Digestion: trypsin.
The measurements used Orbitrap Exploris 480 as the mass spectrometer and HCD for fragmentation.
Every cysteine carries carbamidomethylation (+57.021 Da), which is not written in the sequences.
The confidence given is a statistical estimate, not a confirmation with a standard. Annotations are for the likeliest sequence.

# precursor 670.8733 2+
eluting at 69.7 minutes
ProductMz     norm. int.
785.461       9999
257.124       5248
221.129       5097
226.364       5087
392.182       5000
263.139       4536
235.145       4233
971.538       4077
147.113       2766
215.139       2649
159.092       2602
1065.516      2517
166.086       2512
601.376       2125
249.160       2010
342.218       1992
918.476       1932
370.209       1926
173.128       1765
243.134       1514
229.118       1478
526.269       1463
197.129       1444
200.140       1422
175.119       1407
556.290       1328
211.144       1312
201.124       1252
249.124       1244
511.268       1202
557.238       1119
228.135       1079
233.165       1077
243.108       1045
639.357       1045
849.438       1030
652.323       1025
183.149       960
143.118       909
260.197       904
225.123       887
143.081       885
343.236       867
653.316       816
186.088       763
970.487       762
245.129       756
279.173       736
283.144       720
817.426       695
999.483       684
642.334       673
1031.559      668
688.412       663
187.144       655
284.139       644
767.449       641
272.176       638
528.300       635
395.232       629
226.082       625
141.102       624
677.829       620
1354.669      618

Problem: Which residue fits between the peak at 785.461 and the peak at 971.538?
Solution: The residue mass of tryptophan (W) is 186.079, which matches the gap of 186.077.

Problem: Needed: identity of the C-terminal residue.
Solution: Residue: lysine (K).

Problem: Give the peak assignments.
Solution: [(143.08, "b2"), (147.11, "y1"), (159.09, "immonium W"), (257.12, "b3"), (260.20, "y2"), (370.21, "b4"), (395.23, "int(PSPL)"), (511.27, "int(NLWP)"), (526.27, "int(PSPLM)"), (556.29, "b5"), (601.38, "y5"), (639.36, "int(PSPLMI)"), (688.41, "y6"), (767.45, "y7-18"), (785.46, "y7"), (971.54, "y8")]

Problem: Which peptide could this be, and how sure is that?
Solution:
- AANLWPSPLMIK - 0.99